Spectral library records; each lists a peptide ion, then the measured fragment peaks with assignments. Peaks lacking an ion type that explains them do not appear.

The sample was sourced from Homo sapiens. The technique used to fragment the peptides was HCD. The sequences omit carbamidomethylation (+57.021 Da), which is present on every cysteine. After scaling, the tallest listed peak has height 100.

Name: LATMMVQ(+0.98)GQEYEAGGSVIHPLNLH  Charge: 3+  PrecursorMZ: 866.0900
101.071 / 28 <Q immonium>
104.053 / 11 <M immonium>
110.071 / 77 <H immonium>
136.076 / 97 <Y immonium>
155.081 / 13 <internal AT-H2O>
156.077 / 91 <y1+>
157.133 / 36 <a2+>
173.092 / 12 <internal AT>
183.149 / 27 <internal PL-CO>
185.128 / 74 <b2+>
186.088 / 14 <internal GQ>
205.099 / 10 <internal TM-CO>
211.145 / 12 <internal PL>
228.133 / 12 <internal LN>
233.095 / 40 <internal TM>
268.165 / 40 <b3-H2O+>
269.163 / 13 <y2+>
273.121 / 8 <internal AGGS>
286.177 / 63 <b3+>
293.114 / 9 <internal EY>
315.130 / 14 <internal Q(+0.98)GQ>
325.188 / 16 <internal PLN>
365.699 / 9 <y6++>
399.205 / 9 <b4-H2O+>
417.214 / 9 <b4+>
478.193 / 10 <internal GQEY>
530.242 / 10 <b5-H2O+>
593.340 / 100 <y5+>
629.316 / 16 <b6-H2O+>
730.393 / 39 <y6+>
910.940 / 39 <y17++>
966.463 / 34 <y18-H2O++>
975.473 / 31 <y18++>
1016.508 / 13 <y19-NH3++>
1025.007 / 30 <y19++>
1090.525 / 11 <y20++>
1143.606 / 46 <y11+>
1214.642 / 33 <y12+>
Confidence: very likely
Not ruled out: LATMMVQGQ(+0.98)EYEAGGSVIHPLNLH, long shot

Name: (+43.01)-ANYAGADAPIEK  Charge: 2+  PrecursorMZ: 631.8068
115.050 / 36 <b1+>
129.102 / 10 <y1-H2O+>
130.086 / 9 <y1-NH3+>
136.076 / 51 <Y immonium>
147.113 / 14 <y1+>
229.093 / 100 <b2+>
244.093 / 7 <internal GAD>
258.145 / 16 <y2-H2O+>
276.155 / 21 <y2+>
284.124 / 6 <internal DAP>
315.129 / 10 <internal AGAD>
340.186 / 18 <internal PIE>
349.150 / 16 <internal NYA>
364.161 / 34 <a3+>
375.129 / 8 <b3-NH3+>
392.156 / 63 <b3+>
411.223 / 6 <internal APIE>
446.167 / 6 <b4-NH3+>
463.193 / 23 <b4+>
486.292 / 65 <y4+>
520.214 / 17 <b5+>
557.328 / 27 <y5+>
591.251 / 5 <b6+>
672.355 / 17 <y6+>
743.391 / 7 <y7+>
777.316 / 11 <b8+>
800.415 / 51 <y8+>
871.452 / 36 <y9+>
1034.516 / 5 <y10+>
1035.518 / 6 <y10+ iso1>
Confidence: near certain

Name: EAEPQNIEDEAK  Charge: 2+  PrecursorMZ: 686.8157
101.071 / 14 <Q immonium>
101.108 / 9 <K immonium>
102.055 / 88 <a1+>
129.102 / 85 <y1-H2O+>
130.086 / 69 <y1-NH3+>
147.113 / 100 <y1+>
173.092 / 61 <a2+>
183.076 / 41 <b2-H2O+>
198.124 / 12 <internal PQ-CO>
200.140 / 13 <y2-H2O+>
201.087 / 63 <b2+>
218.150 / 64 <y2+>
226.119 / 43 <internal PQ>
316.115 / 7 <internal DEA>
329.182 / 22 <y3-H2O+>
340.162 / 29 <internal PQN>
347.192 / 17 <y3+>
453.245 / 10 <internal PQNI>
462.220 / 25 <y4+>
513.741 / 19 <y9-NH3++>
522.253 / 49 <y9++>
573.252 / 15 <y5-H2O+>
591.262 / 27 <y5+>
704.348 / 18 <y6+>
818.390 / 64 <y7+>
929.423 / 23 <y8-NH3+>
946.451 / 18 <y8+>
1043.500 / 60 <y9+>
Confidence: near certain